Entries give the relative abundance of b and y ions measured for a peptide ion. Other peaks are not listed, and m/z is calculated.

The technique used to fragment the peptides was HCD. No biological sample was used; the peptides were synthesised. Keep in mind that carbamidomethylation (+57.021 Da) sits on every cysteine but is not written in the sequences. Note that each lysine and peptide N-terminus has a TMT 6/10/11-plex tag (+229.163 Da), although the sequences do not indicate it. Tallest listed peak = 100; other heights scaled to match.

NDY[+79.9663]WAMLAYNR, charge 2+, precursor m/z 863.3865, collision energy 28
mz 175.119 abund 49 (y1)
mz 289.162 abund 28 (y2)
mz 344.213 abund 36 (b1)
mz 452.225 abund 46 (y3)
mz 459.240 abund 100 (b2)
mz 523.262 abund 71 (y4)
mz 636.346 abund 41 (y5)
mz 702.270 abund 16 (b3)
mz 767.387 abund 33 (y6)
mz 838.424 abund 22 (y7)
mz 888.349 abund 20 (b4)
mz 959.386 abund 36 (b5)
mz 1024.503 abund 12 (y8)
mz 1090.427 abund 39 (b6)
mz 1203.511 abund 35 (b7)
mz 1267.533 abund 31 (y9)
mz 1274.548 abund 25 (b8)
mz 1382.560 abund 8 (y10)
mz 1437.611 abund 8 (b9)

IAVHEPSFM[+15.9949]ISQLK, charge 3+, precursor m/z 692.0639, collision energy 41
mz 325.713 abund 36 (b4++)
mz 343.254 abund 19 (b1)
mz 376.276 abund 46 (y1)
mz 390.234 abund 38 (b5++)
mz 414.291 abund 56 (b2)
mz 438.761 abund 19 (b6++)
mz 482.277 abund 14 (b7++)
mz 489.360 abund 34 (y2)
mz 513.360 abund 100 (b3)
mz 555.811 abund 5 (b8++)
mz 617.418 abund 16 (y3)
mz 629.329 abund 7 (b9++)
mz 650.419 abund 37 (b4)
mz 704.450 abund 48 (y4)
mz 779.461 abund 37 (b5)
mz 817.534 abund 16 (y5)
mz 963.546 abund 1 (b7)
mz 964.570 abund 2 (y6)

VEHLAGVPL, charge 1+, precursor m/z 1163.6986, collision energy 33
mz 229.155 abund 2 (y2)
mz 329.239 abund 10 (b1)
mz 458.281 abund 29 (b2)
mz 595.340 abund 59 (b3)
mz 706.425 abund 2 (y7)
mz 708.424 abund 50 (b4)
mz 779.461 abund 38 (b5)
mz 835.467 abund 2 (y8)
mz 836.483 abund 100 (b6)
mz 935.551 abund 85 (b7)
mz 1032.604 abund 1 (b8)

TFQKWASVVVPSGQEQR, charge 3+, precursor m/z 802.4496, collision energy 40
mz 175.119 abund 42 (y1)
mz 303.178 abund 55 (y2)
mz 309.154 abund 1 (y5++)
mz 331.218 abund 31 (b1)
mz 401.196 abund 5 (y7++)
mz 432.220 abund 4 (y3)
mz 478.286 abund 19 (b2)
mz 482.305 abund 37 (b4++)
mz 560.279 abund 3 (y4)
mz 575.345 abund 34 (b5++)
mz 606.345 abund 22 (b3)
mz 610.863 abund 56 (b6++)
mz 617.300 abund 9 (y5)
mz 654.379 abund 100 (b7++)
mz 703.913 abund 42 (b8++)
mz 753.448 abund 24 (b9++)
mz 801.385 abund 72 (y7)
mz 802.982 abund 6 (b10++)
mz 900.453 abund 21 (y8)
mz 963.603 abund 4 (b4)
mz 999.522 abund 18 (y9)
mz 1098.590 abund 8 (y10)
mz 1116.115 abund 2 (b16++)
mz 1185.622 abund 14 (y11)
mz 1220.719 abund 2 (b6)
mz 1256.659 abund 11 (y12)
mz 1307.751 abund 2 (b7)
mz 1406.820 abund 1 (b8)
mz 1442.739 abund 5 (y13)

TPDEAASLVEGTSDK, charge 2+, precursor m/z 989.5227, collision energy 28
mz 331.218 abund 100 (b1)
mz 376.276 abund 97 (y1)
mz 491.303 abund 11 (y2)
mz 543.298 abund 67 (b3)
mz 578.335 abund 13 (y3)
mz 672.340 abund 24 (b4)
mz 679.382 abund 7 (y4)
mz 736.404 abund 47 (y5)
mz 743.377 abund 15 (b5)
mz 814.414 abund 20 (b6)
mz 824.417 abund 23 (y14++)
mz 865.446 abund 40 (y6)
mz 901.446 abund 12 (b7)
mz 964.515 abund 32 (y7)
mz 1014.531 abund 19 (b8)
mz 1077.599 abund 12 (y8)
mz 1113.599 abund 22 (b9)
mz 1164.631 abund 22 (y9)
mz 1235.668 abund 12 (y10)
mz 1242.641 abund 23 (b10)
mz 1299.663 abund 4 (b11)
mz 1306.705 abund 16 (y11)
mz 1400.711 abund 5 (b12)
mz 1435.748 abund 31 (y12)
mz 1487.743 abund 3 (b13)
mz 1602.770 abund 23 (b14)
mz 1647.828 abund 34 (y14)

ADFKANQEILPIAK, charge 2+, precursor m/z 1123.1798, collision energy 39
mz 301.207 abund 7 (b1)
mz 376.276 abund 44 (y1)
mz 416.234 abund 38 (b2)
mz 447.313 abund 49 (y2)
mz 560.397 abund 4 (y3)
mz 563.303 abund 8 (b3)
mz 617.353 abund 10 (b7++)
mz 657.450 abund 100 (y4)
mz 681.875 abund 53 (b8++)
mz 738.417 abund 30 (b9++)
mz 770.534 abund 21 (y5)
mz 794.959 abund 20 (b10++)
mz 842.032 abund 2 (y11++)
mz 843.485 abund 1 (b11++)
mz 883.618 abund 5 (y6)
mz 915.566 abund 9 (y12++)
mz 920.561 abund 22 (b4)
mz 973.080 abund 1 (y13++)
mz 991.598 abund 10 (b5)
mz 1012.660 abund 3 (y7)
mz 1105.641 abund 10 (b6)
mz 1140.719 abund 2 (y8)
mz 1233.699 abund 8 (b7)
mz 1254.762 abund 1 (y9)
mz 1325.799 abund 2 (y10)
mz 1362.742 abund 22 (b8)
mz 1475.826 abund 10 (b9)
mz 1588.910 abund 8 (b10)

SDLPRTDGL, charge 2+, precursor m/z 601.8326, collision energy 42
mz 132.102 abund 6 (y1)
mz 189.123 abund 5 (y2)
mz 304.150 abund 1 (y3)
mz 317.202 abund 6 (b1)
mz 399.737 abund 14 (b5++)
mz 405.198 abund 3 (y4)
mz 432.229 abund 100 (b2)
mz 450.261 abund 4 (b6++)
mz 507.775 abund 57 (b7++)
mz 536.285 abund 4 (b8++)
mz 545.313 abund 80 (b3)
mz 561.299 abund 2 (y5)
mz 642.366 abund 4 (b4)
mz 658.352 abund 20 (y6)
mz 771.436 abund 26 (y7)
mz 886.463 abund 2 (y8)

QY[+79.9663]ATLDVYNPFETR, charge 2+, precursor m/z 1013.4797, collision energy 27
mz 175.119 abund 28 (y1)
mz 276.167 abund 58 (y2)
mz 358.229 abund 24 (b1)
mz 405.209 abund 9 (y3)
mz 601.258 abund 14 (b2)
mz 649.330 abund 54 (y5)
mz 672.296 abund 18 (b3)
mz 763.373 abund 30 (y6)
mz 773.343 abund 15 (b4)
mz 886.427 abund 27 (b5)
mz 926.437 abund 23 (y7)
mz 1001.454 abund 91 (b6)
mz 1025.505 abund 100 (y8)
mz 1100.523 abund 30 (b7)
mz 1140.532 abund 28 (y9)
mz 1253.616 abund 13 (y10)
mz 1263.586 abund 20 (b8)
mz 1354.664 abund 16 (y11)
mz 1377.629 abund 58 (b9)
mz 1750.793 abund 15 (b12)

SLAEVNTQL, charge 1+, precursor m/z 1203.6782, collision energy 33
mz 260.160 abund 1 (y2)
mz 317.202 abund 16 (b1)
mz 361.208 abund 1 (y3)
mz 430.286 abund 25 (b2)
mz 501.323 abund 34 (b3)
mz 630.366 abund 100 (b4)
mz 729.434 abund 47 (b5)
mz 843.477 abund 36 (b6)
mz 944.525 abund 17 (b7)
mz 1072.584 abund 12 (b8)

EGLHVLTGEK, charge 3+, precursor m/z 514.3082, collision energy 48
mz 333.692 abund 19 (b4++)
mz 359.213 abund 11 (b1)
mz 376.276 abund 16 (y1)
mz 416.234 abund 54 (b2)
mz 505.318 abund 4 (y2)
mz 529.318 abund 100 (b3)
mz 562.340 abund 12 (y3)
mz 563.345 abund 3 (y8++)
mz 663.387 abund 12 (y4)
mz 666.377 abund 10 (b4)
mz 776.472 abund 4 (y5)